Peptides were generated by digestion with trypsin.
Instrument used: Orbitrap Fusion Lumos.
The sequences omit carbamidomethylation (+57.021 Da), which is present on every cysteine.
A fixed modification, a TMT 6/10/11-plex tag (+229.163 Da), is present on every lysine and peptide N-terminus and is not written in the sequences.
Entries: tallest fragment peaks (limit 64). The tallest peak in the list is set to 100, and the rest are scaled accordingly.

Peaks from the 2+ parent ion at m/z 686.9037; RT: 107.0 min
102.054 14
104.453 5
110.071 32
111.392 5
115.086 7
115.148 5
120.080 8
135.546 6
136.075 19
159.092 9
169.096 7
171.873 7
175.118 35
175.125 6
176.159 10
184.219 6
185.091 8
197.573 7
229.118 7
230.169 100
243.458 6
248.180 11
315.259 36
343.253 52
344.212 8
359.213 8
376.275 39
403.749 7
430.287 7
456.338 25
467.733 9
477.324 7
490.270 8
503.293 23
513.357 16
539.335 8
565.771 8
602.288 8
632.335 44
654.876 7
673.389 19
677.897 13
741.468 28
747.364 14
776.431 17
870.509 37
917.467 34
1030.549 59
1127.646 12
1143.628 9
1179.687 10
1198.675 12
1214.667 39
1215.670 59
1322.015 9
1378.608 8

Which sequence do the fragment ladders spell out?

The precursor appears at m/z 686.9037 with charge 2+; its neutral mass is 1371.793 Da.

The y ions, taken from the C-terminus, build up from water plus a proton (19.018):
y1 175.118: +156.100 = R
y(n) 503.293: +328.175 = residues left unassigned
y(n) 632.335: +129.042 = E
y(n) 747.364: +115.029 = D
y(n) 917.467: +170.103 = tentatively A + V, or G + L/I, order unknown
y(n) 1030.549: +113.082 = L/I
Remainder from the last y ion to MH+: 342.25 = L/I with the terminal +229.16

For the b series, read from the N-terminus and start from a proton (1.007):
b1 343.253: +342.246 = L/I with the terminal +229.16
b2 456.338: +113.085 = L/I
b3 513.357: +57.019 = G
b5 741.468: +228.111 = tentatively D + L/I, or E + V, or M + P, order unknown
b6 870.509: +129.041 = E
b(n) 1127.646: +257.137 = tentatively R + T, order unknown
b(n) 1198.675: +71.029 = A
Delta mass, final b ion to full peptide (MH+ minus water): 156.11 = R

b 513.357 plus y 747.364 differs from the neutral mass plus two protons by 113.09 = L/I

Result: LLGLDE<257.137>AR, incomplete where a mass is shown. Mass does not tell L from I, so L stands for either.

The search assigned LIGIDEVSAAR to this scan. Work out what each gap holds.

257.137 Da is VSA, whose residues add up to 257.138.
Its calculated mass is 1371.792 Da, and the precursor gives 1371.793.

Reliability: very high
Peaks accounted for: 102.054 is E immonium | 175.118 is y1 | 229.118 is ID internal | 230.169 is cleaved tag | 315.259 is a1 | 343.253 is b1 | 456.338 is b2 | 503.293 is y5 | 513.357 is b3 | 632.335 is y6 | 677.897 is prec-18^2+ | 741.468 is b5 | 747.364 is y7 | 870.509 is b6 | 917.467 is y9 | 1030.549 is y10 | 1127.646 is b9 | 1198.675 is b10